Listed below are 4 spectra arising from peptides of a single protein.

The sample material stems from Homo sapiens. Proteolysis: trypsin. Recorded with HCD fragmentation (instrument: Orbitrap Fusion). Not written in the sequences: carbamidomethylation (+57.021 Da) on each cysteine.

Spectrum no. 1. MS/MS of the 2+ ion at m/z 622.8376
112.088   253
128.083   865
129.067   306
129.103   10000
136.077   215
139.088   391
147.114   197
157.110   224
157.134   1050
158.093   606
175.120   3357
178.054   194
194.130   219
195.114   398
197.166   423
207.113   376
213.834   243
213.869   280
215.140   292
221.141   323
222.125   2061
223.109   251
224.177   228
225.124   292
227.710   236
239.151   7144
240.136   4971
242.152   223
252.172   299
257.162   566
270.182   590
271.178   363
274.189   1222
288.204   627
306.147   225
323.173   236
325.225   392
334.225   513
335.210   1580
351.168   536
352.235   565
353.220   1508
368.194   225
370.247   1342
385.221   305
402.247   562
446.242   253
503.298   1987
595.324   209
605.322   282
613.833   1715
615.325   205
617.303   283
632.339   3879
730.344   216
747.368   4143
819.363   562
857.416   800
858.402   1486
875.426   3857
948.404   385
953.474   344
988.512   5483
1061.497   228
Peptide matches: {"QKLQDETNLR": "confident"}
Fragment annotation: y1 175.120, y2 288.204, y3 402.247, y4 503.298, y5 632.339, y6 747.368, y7 875.426, y8 988.512, b2 257.162, b3 370.247, y1-H2O 157.110, y1-NH3 158.093, y2-NH3 271.178, y3-NH3 385.221, y6-NH3 730.344, y7-H2O 857.416, y7-NH3 858.402, b2-H2O 239.151, b2-NH3 240.136, b3-H2O 352.235, b3-NH3 353.220, b5-H2O 595.324, precursor-H2O(2+) 613.833, int(LQ) 242.152, imm. R-NH3 112.088

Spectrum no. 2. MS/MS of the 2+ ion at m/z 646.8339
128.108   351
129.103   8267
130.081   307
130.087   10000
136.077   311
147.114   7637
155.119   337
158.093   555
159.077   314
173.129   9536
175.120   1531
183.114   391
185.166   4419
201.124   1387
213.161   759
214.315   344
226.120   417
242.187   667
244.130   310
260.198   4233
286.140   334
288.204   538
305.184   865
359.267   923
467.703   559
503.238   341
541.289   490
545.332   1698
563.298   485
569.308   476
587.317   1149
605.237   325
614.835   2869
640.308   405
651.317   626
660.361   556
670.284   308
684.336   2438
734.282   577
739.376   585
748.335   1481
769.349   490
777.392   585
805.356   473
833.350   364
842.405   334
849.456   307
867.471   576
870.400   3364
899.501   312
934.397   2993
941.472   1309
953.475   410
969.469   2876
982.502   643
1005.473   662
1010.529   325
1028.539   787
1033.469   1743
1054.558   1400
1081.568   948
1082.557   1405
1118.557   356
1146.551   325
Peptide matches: {"TVEM[Oxidation]RDGEVIK": "confident"}
Fragment annotation: y1 147.114, y2 260.198, y3 359.267, y5 545.332, y6 660.361, b2 201.124, b6 748.335, b7 805.356, b8 934.397, b8(2+) 467.703, b9 1033.469, b10 1146.551, y1-H2O 129.103, y1-NH3 130.087, y2-H2O 242.187, y8-CH4SO 899.501, y9-CH4SO 1028.539, b2-H2O 183.114, b5-CH4SO 569.308, b6-CH4SO 684.336, b8-CH4SO 870.400, b9-CH4SO 969.469, b10-CH4SO 1082.557, a2 173.129, a9 1005.473, a10 1118.557, precursor-CH4SO(2+) 614.835, int(GEV) 286.140
Likely co-fragmented peptide: VIVDKYRDGTK [z=2] - b2 213.161, y3 305.184, y6 739.376, y7 867.471, y8 982.502, y9 1081.568

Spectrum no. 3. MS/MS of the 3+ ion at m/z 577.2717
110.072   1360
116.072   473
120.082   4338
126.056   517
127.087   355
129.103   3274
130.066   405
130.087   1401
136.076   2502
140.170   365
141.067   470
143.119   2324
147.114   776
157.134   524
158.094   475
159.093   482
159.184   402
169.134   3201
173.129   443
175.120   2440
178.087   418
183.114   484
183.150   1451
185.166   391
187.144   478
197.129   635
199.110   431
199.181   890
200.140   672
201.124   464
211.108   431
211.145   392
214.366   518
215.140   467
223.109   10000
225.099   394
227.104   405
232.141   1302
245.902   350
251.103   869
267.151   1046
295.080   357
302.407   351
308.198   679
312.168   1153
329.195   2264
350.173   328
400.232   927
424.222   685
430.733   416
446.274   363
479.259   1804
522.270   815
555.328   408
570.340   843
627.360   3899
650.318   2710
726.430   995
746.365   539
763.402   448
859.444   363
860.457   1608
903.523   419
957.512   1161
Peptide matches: {"SYVSSGEM[Oxidation]M[Oxidation]VGGLAPGR": "confident"}
Fragment annotation: y1 175.120, y2 232.141, y3 329.195, y4 400.232, y6 570.340, y7 627.360, y8 726.430, b2 251.103, b3 350.173, y1-NH3 158.094, y3-NH3 312.168, a2 223.109, imm. Y 136.076

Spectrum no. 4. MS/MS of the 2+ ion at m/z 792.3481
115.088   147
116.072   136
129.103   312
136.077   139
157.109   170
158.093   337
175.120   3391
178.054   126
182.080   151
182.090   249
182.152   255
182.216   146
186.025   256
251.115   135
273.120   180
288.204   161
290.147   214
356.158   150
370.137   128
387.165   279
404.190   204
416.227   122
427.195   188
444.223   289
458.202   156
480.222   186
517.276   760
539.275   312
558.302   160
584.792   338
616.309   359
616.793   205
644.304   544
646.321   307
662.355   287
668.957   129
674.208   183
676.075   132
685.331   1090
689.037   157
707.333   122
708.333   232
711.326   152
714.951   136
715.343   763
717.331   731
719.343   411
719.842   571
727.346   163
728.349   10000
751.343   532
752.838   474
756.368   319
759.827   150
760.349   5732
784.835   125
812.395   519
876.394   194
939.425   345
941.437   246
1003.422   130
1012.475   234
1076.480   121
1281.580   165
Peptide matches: {"ASERAEM[Oxidation]M[Oxidation]ELNDR": "confident"}
Fragment annotation: y1 175.120, y2 290.147, y3 404.190, y4 517.276, y5 646.321, b4 444.223, b6 644.304, y1-H2O 157.109, y1-NH3 158.093, y2-NH3 273.120, y3-NH3 387.165, y7-CH4SO 876.394, y9-CH4SO 1076.480, b4-NH3 427.195, b7-CH4SO 727.346, b9-CH4SO 1003.422, a4 416.227, a6 616.309, precursor-CH4SO(2+) 760.349

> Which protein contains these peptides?
Glial fibrillary acidic protein (GFAP, P14136).

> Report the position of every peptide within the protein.
SYVSSGEMMVGGLAPGR (13-29), ASERAEMMELNDR (67-79), QKLQDETNLR (153-162), TVEMRDGEVIK (412-422).

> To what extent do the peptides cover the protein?
51 out of 432 residues (12%).